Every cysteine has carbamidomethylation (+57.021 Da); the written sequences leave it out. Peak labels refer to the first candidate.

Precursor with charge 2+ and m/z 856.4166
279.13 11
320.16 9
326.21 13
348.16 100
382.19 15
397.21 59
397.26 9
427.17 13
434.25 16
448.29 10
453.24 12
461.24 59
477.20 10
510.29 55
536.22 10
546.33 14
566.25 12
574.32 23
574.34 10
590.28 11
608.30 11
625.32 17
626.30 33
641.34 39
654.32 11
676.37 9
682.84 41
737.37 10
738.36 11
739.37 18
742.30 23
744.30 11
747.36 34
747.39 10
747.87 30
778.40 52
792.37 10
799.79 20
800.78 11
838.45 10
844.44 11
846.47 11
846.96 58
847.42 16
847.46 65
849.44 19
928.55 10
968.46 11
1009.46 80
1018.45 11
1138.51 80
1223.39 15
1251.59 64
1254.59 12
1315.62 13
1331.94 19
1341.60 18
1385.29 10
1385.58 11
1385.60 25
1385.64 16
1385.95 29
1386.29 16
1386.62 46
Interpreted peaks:
ion	m/z
y(3) +YSK	397.21
y(4) +I	510.29
y(5) +M	641.34
y(6) +H	778.40
y(7) +A	849.44
y(8) +C	1009.46
y(9) +E	1138.51
y(10) +L	1251.59
y(10)++	626.30
y(11)++ +I	682.84
y(12)++ +E	747.36
b(3) +AFE	348.16
b(4) +I	461.24
b(5) +L	574.32
b(11)	1315.62
y(12)-H2O++	738.36
a(3)	320.16
a(5)	546.33
p-H2O++	847.42
internal HMI	382.19
Proposed peptide: AFEILECAHMIYSK
Match confidence: confident
Modified residues: only the fixed ones | Chemical formula: C77H118N18O22S2 | Calculated monoisotopic mass: 1710.8109 Da | Observed mass: 1710.819 Da | Residues whose order the peaks leave open: A1-F2, Y12-K14

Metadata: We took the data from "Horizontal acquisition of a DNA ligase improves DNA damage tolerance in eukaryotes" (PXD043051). Origin (species): Adineta vaga. Digestion enzyme: trypsin. MS/MS acquired on timsTOF Pro.